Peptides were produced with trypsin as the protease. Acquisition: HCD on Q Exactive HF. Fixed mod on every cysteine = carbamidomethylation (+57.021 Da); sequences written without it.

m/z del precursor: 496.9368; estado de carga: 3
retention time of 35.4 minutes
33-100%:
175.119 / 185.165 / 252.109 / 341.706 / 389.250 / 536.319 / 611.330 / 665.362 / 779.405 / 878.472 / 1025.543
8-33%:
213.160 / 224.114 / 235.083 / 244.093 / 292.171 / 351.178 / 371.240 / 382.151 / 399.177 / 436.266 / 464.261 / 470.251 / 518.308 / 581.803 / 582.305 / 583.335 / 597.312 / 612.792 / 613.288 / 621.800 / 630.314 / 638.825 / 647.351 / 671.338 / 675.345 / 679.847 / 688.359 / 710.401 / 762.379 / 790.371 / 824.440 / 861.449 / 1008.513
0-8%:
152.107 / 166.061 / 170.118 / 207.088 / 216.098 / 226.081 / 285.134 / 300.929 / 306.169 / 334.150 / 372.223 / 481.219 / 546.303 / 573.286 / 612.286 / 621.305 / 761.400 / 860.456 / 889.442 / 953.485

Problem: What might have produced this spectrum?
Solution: LVNHFVNEFK(+86.04)R (0.90)

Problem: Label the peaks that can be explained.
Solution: {"y1": 175.119, "y2": 389.250, "y3": 536.319, "y4": 665.362, "y5": 779.405, "y6": 878.472, "y7": 1025.543, "y8²⁺": 581.803, "y9²⁺": 638.825, "y10²⁺": 688.359, "b2": 213.160, "b4": 464.261, "b5": 611.330, "b5²⁺": 306.169, "b6": 710.401, "b7": 824.440, "b8": 953.485, "y2-H2O": 371.240, "y2-NH3": 372.223, "y3-H2O": 518.308, "y4-H2O": 647.351, "y5-H2O": 761.400, "y5-NH3": 762.379, "y6-H2O": 860.456, "y6-NH3": 861.449, "y7-NH3": 1008.513, "y8-NH3²⁺": 573.286, "y9-NH3²⁺": 630.314, "y10-NH3²⁺": 679.847, "a2": 185.165, "a4": 436.266, "a5": 583.335, "NE-CO internal": 216.098, "NH-CO internal": 224.114, "NE-H2O internal": 226.081, "NE internal": 244.093, "NH internal": 252.109, "HF internal": 285.134, "VNH internal": 351.178, "NHF internal": 399.177, "y8²⁺ M+1": 582.305}

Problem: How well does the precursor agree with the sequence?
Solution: Compared with the calculated m/z (496.9368), the error amounts to 0.0 ppm.

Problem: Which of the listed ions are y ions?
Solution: y1, y2, y3, y4, y5, y6, y7, y8, y9 and y10.

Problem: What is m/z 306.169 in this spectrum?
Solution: At m/z 306.169: b5²⁺, corresponding to the first 5 residues (LVNHF), charge 2+.

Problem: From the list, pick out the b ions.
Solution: b2, b4, b5, b6, b7 and b8.